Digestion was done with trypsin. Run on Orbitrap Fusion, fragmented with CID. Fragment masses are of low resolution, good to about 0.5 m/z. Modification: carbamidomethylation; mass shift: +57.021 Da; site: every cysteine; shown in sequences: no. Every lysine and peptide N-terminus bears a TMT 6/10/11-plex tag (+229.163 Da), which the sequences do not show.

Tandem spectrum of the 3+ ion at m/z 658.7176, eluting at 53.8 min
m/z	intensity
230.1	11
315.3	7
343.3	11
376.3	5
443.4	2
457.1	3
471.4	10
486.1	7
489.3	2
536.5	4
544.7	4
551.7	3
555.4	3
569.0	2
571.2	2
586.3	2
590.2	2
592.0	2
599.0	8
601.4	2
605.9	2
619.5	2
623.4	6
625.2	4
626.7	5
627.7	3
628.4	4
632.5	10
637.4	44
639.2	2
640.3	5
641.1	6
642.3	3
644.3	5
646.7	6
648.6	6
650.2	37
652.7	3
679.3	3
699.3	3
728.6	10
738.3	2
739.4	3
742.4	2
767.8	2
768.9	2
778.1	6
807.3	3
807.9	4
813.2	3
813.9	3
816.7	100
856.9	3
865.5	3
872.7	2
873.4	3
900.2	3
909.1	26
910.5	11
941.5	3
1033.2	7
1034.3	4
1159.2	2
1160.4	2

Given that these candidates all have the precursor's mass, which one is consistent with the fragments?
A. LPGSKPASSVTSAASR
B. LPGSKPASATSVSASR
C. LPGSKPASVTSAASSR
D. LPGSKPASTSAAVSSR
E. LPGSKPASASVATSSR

Answer: C (LPGSKPASVTSAASSR).

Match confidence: firm
Fragment ions:
  343.3 b1
  471.4 b5++
  679.3 y7
  739.4 y13++
  742.4 b11++
  767.8 y14++
  816.7 y15++
  856.9 b14++
  900.2 b15++
  941.5 b5
  1033.2 y11
  1034.3 y11 isotope